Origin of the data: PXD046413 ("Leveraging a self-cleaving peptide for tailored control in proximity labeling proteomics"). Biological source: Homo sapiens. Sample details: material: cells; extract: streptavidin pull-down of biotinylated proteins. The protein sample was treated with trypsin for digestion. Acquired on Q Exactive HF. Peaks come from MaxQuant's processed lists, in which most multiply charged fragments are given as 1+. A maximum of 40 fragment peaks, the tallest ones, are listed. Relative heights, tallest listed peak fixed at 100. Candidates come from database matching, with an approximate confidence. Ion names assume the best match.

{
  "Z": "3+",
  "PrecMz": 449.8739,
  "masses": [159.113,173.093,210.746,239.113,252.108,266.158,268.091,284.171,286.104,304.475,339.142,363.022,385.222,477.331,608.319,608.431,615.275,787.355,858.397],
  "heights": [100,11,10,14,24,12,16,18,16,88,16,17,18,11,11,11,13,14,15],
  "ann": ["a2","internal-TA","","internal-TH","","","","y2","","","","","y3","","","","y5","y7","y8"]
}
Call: SVDSTATADDTHK, probability 90%
Mods: none
Elemental formula: C53H86N16O25
Theoretical neutral mass: 1346.5950 Da
Mass error: +3.6 ppm
Matched intensity: 47%
Backbone bonds with an ion: 5 of 12
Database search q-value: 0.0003
Source protein: Erbin (ERBIN, Q96RT1)
Protein positions: 747-759
Observed mass: 1346.600 Da